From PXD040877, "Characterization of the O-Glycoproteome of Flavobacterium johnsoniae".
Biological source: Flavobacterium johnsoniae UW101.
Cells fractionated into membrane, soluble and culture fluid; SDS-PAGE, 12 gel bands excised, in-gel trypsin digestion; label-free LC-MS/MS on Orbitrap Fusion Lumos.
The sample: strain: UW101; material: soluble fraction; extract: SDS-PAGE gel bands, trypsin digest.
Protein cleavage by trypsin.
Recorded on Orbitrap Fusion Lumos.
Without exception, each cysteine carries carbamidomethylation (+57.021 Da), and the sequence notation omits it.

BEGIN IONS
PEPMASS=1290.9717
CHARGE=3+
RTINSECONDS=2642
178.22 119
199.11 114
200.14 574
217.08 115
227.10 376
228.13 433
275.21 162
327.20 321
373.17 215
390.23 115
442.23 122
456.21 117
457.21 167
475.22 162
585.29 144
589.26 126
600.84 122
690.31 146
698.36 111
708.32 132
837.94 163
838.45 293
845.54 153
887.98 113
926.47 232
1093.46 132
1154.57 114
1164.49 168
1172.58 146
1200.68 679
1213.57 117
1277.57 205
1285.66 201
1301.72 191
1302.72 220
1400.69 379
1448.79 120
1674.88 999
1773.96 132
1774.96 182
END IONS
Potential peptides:
* NLVDM(ox)LDEM(ox)AITGVDTYAIVPEFTPEETKLIDKK (90%)
Theoretical neutral mass: 3869.9206 Da
Cleavages seen: 15 of 33
Measured neutral mass: 3869.893 Da
Order taken from the database: N1-L2, L6-M9, T12-I19, P21-E22, P25-E27, T28-I31
Marked peaks:
275.21 → y2
390.23 → y3
845.54 → y7
1200.68 → y10
600.84 → y10 2+
1301.72 → y11
1448.79 → y12
1674.88 → y14
837.94 → y14 2+
1773.96 → y15
228.13 → b2
327.20 → b3
442.23 → b4
589.26 → b5
1093.46 → b9
1164.49 → b10
1277.57 → b11
1213.57 → b11-CH4SO
200.14 → a2
199.11 → internal TP
217.08 → internal DT
227.10 → internal PE
373.17 → internal TGVD
475.22 → internal LVDM(ox)
585.29 → internal PEETK
698.36 → internal PEETKL
838.45 → y14 2+ 13C
1302.72 → y11 13C
1774.96 → y15 13C